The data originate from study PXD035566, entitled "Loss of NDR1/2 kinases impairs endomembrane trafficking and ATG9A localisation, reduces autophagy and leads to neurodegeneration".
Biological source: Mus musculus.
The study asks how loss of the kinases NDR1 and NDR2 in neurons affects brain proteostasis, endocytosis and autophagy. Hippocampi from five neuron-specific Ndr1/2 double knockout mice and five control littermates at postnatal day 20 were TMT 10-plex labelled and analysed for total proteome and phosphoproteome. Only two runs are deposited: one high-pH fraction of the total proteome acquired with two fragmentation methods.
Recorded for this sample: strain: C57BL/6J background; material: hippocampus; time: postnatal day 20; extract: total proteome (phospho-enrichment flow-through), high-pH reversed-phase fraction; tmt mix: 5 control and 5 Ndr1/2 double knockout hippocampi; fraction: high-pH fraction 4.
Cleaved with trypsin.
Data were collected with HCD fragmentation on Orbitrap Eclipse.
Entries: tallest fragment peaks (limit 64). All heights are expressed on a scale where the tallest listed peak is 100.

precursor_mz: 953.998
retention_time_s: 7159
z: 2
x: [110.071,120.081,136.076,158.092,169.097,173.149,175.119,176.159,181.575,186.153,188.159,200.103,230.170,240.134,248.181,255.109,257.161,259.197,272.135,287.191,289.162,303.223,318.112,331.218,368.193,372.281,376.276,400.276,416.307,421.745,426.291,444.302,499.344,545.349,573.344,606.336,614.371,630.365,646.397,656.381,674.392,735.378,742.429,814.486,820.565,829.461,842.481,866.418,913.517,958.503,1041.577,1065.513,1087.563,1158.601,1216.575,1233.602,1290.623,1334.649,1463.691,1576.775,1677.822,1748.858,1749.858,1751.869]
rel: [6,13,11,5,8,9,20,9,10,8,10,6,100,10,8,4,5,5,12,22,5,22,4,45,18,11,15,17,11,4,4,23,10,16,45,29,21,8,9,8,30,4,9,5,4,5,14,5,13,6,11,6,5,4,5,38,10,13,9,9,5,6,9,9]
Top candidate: [+229.1629]-TLETPAAQMEGFLNR
How sure: 99%
Lower-ranked matches: none in contention
Bond coverage: 11 of 14
Measured neutral mass: 1905.981 Da
Order not shown by the fragments: P5-A6, G11-L13
Peak assignments:
120.081 immonium F
158.092 y1-NH3
169.097 int PA
175.119 y1
200.103 int AQ
230.170 intact tag
240.134 int PAA
272.135 y2-NH3
289.162 y2
303.223 a1
318.112 int MEG
331.218 b1
368.193 int PAAQ
416.307 a2
426.291 b2-H2O
444.302 b2
545.349 a3
573.344 b3
606.336 y5
646.397 a4
656.381 b4-H2O
674.392 b4
735.378 y6
814.486 a6
842.481 b6
866.418 y7
913.517 b7
1041.577 b8
1065.513 y9
1216.575 y11-NH3
1233.602 y11
1334.649 y12
1463.691 y13
1576.775 y14